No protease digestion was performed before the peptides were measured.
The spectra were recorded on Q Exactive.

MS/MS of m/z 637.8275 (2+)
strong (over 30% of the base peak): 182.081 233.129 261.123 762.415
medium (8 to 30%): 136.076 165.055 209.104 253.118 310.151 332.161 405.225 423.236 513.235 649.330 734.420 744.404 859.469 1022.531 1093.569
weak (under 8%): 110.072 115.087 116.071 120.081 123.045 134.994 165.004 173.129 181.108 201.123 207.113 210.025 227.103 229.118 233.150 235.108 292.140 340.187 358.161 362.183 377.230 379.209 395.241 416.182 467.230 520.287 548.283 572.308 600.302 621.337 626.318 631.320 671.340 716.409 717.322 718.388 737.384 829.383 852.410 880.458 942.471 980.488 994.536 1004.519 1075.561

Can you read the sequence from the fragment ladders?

The precursor appears at m/z 637.8275 with charge 2+; its neutral mass is 1273.640 Da.

From the C-terminus, the y series, with water plus one proton (19.018) as its origin:
y1 182.081: +163.063 = Y
y2 253.118: +71.037 = A
y3 416.182: +163.064 = Y
y4 513.235: +97.053 = P
y5 626.318: +113.083 = L/I
y7 852.410: +226.092 = a gap (could be E + P, in either order)
End of the y ladder to MH+: 422.24 = a gap, not read here

Series: b; read from: N-terminus; start: a proton (1.007):
b2 209.104: +208.097 = a gap (could be A + H, in either order)
b3 310.151: +101.047 = T
b4 423.236: +113.085 = L/I
b5 520.287: +97.051 = P
b6 649.330: +129.043 = E
b7 762.415: +113.085 = L/I
b8 859.469: +97.054 = P
b9 1022.531: +163.062 = Y
b10 1093.569: +71.038 = A
From the last b ion to the whole peptide (MH+, less water): 163.07 = Y

So far the sequence reads (208.097 Da)TLPELPYAY, with masses in place of the unread parts. Leu and Ile weigh the same, so both are written L.

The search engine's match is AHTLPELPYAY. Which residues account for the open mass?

AH weighs 208.096, for the gap of 208.097.
Peptide mass: 1273.634 Da (calculated).

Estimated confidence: near certain
Interpreted peaks: 762.415 -> b7+ | 182.081 -> y1+ | 261.123 -> internal PY | 233.129 -> internal PY-CO | 513.235 -> y4+ | 332.161 -> internal PYA | 253.118 -> y2+ | 1022.531 -> b9+ | 744.404 -> b7-H2O+ | 649.330 -> b6+ | 136.076 -> imm(Y) | 423.236 -> b4+ | 859.469 -> b8+ | 405.225 -> b4-H2O+ | 1093.569 -> b10+ | 310.151 -> b3+ | 734.420 -> a7+ | 209.104 -> b2+ | 292.140 -> b3-H2O+ | 340.187 -> internal LPE | 631.320 -> b6-H2O+ | 235.108 -> y2-H2O+ | 227.103 -> internal PE | 1004.519 -> b9-H2O+ | 994.536 -> a9+ | 416.182 -> y3+ | 600.302 -> internal PELPY | 110.072 -> imm(H) | 181.108 -> a2+ | 671.340 -> internal PELPYA | 1075.561 -> b10-H2O+ | 395.241 -> a4+ | 520.287 -> b5+ | 621.337 -> a6+ | 626.318 -> y5+ | 852.410 -> y7+